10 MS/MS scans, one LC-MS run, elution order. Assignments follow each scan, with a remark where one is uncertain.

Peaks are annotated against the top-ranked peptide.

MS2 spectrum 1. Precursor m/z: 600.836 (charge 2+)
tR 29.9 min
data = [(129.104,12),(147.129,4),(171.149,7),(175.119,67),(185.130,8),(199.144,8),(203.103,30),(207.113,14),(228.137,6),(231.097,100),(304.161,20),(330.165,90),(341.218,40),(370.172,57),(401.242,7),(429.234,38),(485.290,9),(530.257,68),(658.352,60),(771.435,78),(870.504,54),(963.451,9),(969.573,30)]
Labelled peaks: 171.149 = internal VV-CO; 175.119 = y1; 199.144 = internal VV; 203.103 = a2; 231.097 = b2; 304.161 = y2; 330.165 = b3; 401.242 = a4; 429.234 = b4; 485.290 = y8(2+); 530.257 = y4; 658.352 = y5; 771.435 = y6; 870.504 = y7; 969.573 = y8
Leading candidate: TEVVIKPEER via the M+1 peak
How sure: high, 99%

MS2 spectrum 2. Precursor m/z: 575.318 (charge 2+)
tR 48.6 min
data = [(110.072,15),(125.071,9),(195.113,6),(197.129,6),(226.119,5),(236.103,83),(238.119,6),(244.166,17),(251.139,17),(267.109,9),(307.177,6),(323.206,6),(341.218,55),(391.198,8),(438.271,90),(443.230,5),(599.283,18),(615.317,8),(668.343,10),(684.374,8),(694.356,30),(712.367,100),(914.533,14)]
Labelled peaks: 195.113 = internal PP; 197.129 = internal PV; 244.166 = y2; 323.206 = y3-H2O; 341.218 = y3; 438.271 = y4; 615.317 = b5; 684.374 = a6; 694.356 = b6-H2O; 712.367 = b6
Leading candidate: C(mmts)PVIRPPPPK
How sure: low, 45%

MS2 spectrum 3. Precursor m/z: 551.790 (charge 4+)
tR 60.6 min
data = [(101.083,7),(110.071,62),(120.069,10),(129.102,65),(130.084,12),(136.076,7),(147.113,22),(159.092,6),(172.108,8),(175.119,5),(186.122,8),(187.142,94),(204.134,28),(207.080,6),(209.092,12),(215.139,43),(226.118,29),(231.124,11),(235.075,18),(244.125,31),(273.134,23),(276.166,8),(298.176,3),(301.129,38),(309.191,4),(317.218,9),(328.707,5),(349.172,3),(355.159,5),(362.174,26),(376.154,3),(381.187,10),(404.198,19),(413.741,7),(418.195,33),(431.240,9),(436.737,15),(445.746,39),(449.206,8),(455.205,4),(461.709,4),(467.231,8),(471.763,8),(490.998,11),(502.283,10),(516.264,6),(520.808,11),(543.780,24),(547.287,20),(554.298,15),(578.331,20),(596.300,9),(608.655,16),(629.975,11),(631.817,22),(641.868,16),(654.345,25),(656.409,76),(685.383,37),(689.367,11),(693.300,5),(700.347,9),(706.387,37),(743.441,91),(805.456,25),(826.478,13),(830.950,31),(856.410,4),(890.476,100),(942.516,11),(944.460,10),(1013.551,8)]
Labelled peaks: none
Leading candidate: no confident match

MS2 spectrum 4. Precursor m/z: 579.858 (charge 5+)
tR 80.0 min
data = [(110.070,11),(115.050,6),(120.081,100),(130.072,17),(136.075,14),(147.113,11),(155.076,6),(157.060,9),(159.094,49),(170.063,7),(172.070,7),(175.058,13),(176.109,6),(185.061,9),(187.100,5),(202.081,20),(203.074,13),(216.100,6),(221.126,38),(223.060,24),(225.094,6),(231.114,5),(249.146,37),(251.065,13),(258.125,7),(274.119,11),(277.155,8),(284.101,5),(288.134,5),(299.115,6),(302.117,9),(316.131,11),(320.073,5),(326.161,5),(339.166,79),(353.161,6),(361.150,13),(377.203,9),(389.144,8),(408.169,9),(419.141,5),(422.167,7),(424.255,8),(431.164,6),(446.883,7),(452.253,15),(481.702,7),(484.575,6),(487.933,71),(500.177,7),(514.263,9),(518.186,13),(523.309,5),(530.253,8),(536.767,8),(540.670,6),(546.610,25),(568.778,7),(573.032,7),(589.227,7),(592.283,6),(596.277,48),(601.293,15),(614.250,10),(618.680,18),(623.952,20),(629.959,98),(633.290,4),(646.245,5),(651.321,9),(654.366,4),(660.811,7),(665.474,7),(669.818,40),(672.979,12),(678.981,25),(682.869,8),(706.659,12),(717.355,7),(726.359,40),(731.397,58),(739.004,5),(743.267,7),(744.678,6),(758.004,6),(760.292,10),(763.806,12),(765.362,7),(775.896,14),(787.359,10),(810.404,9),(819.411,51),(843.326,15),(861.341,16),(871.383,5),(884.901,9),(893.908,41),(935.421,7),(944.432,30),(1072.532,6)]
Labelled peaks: 110.070 = immonium H; 120.081 = immonium F; 147.113 = y1; 159.094 = immonium W; 216.100 = internal NT; 288.134 = internal WE-CO; 316.131 = internal WE; 326.161 = y5(2+); 361.150 = a3; 377.203 = y3; 389.144 = b3; 446.883 = y11(3+); 484.575 = y12(3+); 500.177 = b4-H2O; 514.263 = y4; 518.186 = b4; 536.767 = y9(2+); 546.610 = y14(3+); 589.227 = b5; 592.283 = y10-H2O(2+); 596.277 = y15(3+); 601.293 = y10(2+); 629.959 = y16(3+); 646.245 = b6; 651.321 = y5; 660.811 = y11-H2O(2+); 669.818 = y11(2+); 678.981 = y17(3+); 717.355 = y12-H2O(2+); 726.359 = y12(2+); 743.267 = b7-NH3; 760.292 = b7; 765.362 = y6; 775.896 = y13(2+); 810.404 = y14-H2O(2+); 819.411 = y14(2+); 843.326 = b8-H2O; 861.341 = b8; 884.901 = y15-H2O(2+); 893.908 = y15(2+); 935.421 = y16-H2O(2+); 944.432 = y16(2+); 1072.532 = y9
Leading candidate: SN(deam)WEAGNTFTC(mmts)SVLHEGLHNHHTEK
How sure: medium, 75%

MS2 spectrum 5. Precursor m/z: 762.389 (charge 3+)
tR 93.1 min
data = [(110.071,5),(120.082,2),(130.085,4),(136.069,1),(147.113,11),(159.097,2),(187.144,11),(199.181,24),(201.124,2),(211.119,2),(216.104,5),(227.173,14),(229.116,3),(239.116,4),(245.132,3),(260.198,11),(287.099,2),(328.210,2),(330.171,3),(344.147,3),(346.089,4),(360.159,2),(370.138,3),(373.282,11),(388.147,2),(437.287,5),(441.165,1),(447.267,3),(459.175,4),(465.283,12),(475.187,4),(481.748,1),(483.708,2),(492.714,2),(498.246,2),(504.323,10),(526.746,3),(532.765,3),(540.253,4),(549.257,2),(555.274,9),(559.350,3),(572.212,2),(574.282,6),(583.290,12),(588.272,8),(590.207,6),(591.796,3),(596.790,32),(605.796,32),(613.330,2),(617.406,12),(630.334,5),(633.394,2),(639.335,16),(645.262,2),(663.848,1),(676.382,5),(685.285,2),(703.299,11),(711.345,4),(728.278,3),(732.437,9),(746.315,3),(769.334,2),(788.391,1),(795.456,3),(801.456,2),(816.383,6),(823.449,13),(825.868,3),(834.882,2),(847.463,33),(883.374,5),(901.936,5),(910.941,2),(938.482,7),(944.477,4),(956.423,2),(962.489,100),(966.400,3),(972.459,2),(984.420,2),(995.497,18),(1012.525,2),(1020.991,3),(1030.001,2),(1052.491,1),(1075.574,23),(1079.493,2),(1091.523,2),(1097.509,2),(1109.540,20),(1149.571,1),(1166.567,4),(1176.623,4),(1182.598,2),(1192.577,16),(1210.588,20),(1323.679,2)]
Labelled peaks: none
Leading candidate: none found

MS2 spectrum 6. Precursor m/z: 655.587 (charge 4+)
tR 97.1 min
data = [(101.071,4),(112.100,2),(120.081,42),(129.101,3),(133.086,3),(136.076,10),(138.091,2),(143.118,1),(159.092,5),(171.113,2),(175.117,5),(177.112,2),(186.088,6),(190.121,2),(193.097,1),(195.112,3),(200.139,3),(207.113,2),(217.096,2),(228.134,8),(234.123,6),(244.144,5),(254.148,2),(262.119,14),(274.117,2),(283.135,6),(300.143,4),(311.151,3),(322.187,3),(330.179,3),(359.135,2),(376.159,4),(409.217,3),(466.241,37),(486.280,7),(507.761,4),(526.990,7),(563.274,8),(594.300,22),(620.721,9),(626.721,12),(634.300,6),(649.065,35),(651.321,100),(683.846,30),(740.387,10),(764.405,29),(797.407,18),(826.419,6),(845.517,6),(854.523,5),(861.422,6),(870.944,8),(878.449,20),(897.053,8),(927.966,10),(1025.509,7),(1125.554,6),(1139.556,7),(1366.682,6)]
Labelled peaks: 101.071 = immonium Q; 120.081 = immonium F; 143.118 = internal GL-CO; 171.113 = internal GL; 175.117 = y1; 186.088 = internal QG; 200.139 = internal LN-CO; 228.134 = internal LN; 234.123 = internal NF-CO; 262.119 = internal NF; 322.187 = y2; 376.159 = internal NFN; 409.217 = y3; 466.241 = y4; 563.274 = b10(2+); 594.300 = y5; 634.300 = y6-NH3; 651.321 = y6; 683.846 = b13(2+); 740.387 = b14(2+); 764.405 = y7; 797.407 = b15(2+); 826.419 = b7; 861.422 = y8-NH3; 870.944 = b16(2+); 878.449 = y8; 927.966 = b17(2+); 1025.509 = y9; 1125.554 = b10; 1139.556 = y10; 1366.682 = b13
Leading candidate: DKHFQGLNGQLGAINFNLGQGSFR via the M+1 peak
How sure: high, 99%

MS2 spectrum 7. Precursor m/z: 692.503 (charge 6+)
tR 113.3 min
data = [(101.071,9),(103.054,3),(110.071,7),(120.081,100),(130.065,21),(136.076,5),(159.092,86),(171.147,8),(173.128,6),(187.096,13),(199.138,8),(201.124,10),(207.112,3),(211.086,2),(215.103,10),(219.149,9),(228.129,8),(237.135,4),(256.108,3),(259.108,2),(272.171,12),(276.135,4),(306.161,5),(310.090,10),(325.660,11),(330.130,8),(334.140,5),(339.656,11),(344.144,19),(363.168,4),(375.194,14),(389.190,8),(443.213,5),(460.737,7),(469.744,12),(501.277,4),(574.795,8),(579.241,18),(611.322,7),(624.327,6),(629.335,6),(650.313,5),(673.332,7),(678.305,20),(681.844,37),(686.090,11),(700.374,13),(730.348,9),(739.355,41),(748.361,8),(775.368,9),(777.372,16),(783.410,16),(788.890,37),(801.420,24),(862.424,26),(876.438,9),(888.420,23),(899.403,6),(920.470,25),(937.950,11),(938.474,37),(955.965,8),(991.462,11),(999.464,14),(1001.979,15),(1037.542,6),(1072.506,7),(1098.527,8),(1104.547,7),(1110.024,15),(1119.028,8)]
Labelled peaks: none
Leading candidate: unassigned

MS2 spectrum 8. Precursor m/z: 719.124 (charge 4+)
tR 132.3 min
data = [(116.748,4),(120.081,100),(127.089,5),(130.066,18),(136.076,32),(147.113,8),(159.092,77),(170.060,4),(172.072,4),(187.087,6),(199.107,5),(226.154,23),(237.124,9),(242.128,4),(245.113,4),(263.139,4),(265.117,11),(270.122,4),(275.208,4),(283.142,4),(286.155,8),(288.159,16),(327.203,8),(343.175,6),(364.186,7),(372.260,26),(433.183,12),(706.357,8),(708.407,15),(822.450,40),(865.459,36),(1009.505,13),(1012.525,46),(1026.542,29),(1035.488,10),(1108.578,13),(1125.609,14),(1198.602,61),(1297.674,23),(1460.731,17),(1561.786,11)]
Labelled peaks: 120.081 = immonium F; 136.076 = immonium Y; 147.113 = y1; 159.092 = immonium W; 172.072 = internal GN; 199.107 = internal PT; 226.154 = b2; 237.124 = internal TY-CO; 263.139 = internal YV; 265.117 = internal TY; 275.208 = y2; 286.155 = internal VW; 327.203 = b3; 343.175 = internal GVW; 364.186 = internal TYV; 372.260 = y3; 433.183 = internal GNNF; 708.407 = b7; 822.450 = b8; 865.459 = y7; 1009.505 = b10-NH3; 1012.525 = y8; 1026.542 = b10; 1108.578 = b11-NH3; 1125.609 = b11; 1198.602 = y9; 1297.674 = y10; 1460.731 = y11; 1561.786 = y12
Leading candidate: KPTPLGNNFGVWTYVWFGYSWPKK via the M+1 peak
How sure: high, 99%

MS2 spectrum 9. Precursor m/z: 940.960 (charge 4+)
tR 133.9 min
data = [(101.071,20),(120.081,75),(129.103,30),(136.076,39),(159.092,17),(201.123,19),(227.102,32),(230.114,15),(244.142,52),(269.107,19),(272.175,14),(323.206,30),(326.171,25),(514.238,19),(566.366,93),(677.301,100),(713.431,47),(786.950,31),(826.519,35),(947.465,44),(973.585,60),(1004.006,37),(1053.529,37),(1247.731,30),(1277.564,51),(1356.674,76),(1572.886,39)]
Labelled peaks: 101.071 = immonium Q; 120.081 = immonium F; 129.103 = y1-H2O; 136.076 = immonium Y; 230.114 = internal TQ; 514.238 = b4; 677.301 = b5; 947.465 = y17(2+); 1004.006 = y18(2+); 1053.529 = y19(2+); 1277.564 = b11; 1356.674 = y12
Leading candidate: DQNRYPGFNGQFTQVIYSTSVGAFIDSVDNYKK via the M+2 peak
How sure: low, 60%

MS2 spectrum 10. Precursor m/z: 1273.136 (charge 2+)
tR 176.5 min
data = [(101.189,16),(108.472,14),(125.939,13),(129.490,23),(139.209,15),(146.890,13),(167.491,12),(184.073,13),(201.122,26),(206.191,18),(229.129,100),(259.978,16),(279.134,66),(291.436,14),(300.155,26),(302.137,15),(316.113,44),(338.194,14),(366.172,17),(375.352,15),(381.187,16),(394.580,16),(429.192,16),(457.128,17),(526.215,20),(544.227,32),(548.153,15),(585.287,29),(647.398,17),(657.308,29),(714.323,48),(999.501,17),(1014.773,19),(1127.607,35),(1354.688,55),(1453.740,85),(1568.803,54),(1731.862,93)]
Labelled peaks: none
Leading candidate: unknown

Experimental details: The digest was prepared with trypsin. Recorded on LTQ Orbitrap Elite.